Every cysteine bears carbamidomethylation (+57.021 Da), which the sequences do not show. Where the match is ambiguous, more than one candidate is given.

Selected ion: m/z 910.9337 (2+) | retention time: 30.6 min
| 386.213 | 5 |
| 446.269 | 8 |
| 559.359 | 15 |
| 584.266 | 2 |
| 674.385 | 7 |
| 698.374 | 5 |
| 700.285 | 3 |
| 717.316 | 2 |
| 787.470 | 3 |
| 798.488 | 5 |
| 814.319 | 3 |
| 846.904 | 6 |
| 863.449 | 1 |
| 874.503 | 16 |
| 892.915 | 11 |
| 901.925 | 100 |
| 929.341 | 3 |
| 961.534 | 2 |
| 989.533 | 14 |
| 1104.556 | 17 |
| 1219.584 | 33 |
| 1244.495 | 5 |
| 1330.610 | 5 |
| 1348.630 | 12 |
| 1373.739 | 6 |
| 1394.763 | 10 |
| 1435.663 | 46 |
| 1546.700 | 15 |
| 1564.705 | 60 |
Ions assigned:
446.269	y(4)
559.359	y(5)
584.266	b(5)-H2O
674.385	y(6)
700.285	b(6)-NH3
787.470	y(7)
814.319	b(7)-H2O
846.904	y(15)++
874.503	y(8)
901.925	precursor-H2O++
989.533	y(9)
1104.556	y(10)
1219.584	y(11)
1244.495	b(11)-H2O
1330.610	y(12)-H2O
1348.630	y(12)
1435.663	y(13)
1546.700	y(14)-H2O
1564.705	y(14)
Ranked matches:
* QKESEDDDSLDISAIR (confidence 0.99)
Elemental formula: C73H121N21O33
Calculated monoisotopic mass: 1819.8436 Da
Error: +5.1 ppm
Intensity explained: 88%
Residues the ladder does not order: S13-R16

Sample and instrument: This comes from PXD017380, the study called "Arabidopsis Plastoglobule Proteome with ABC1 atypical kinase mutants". The sample was sourced from Arabidopsis thaliana. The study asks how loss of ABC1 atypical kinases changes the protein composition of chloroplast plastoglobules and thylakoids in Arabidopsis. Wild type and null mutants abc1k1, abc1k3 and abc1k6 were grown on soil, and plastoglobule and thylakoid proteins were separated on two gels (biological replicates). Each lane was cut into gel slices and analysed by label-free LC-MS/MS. Recorded for this sample: strain: Col-0; time: 2.5 weeks growth; medium: soil, 16 hour photoperiod. Digest: trypsin. For these measurements the instrument was Q Exactive.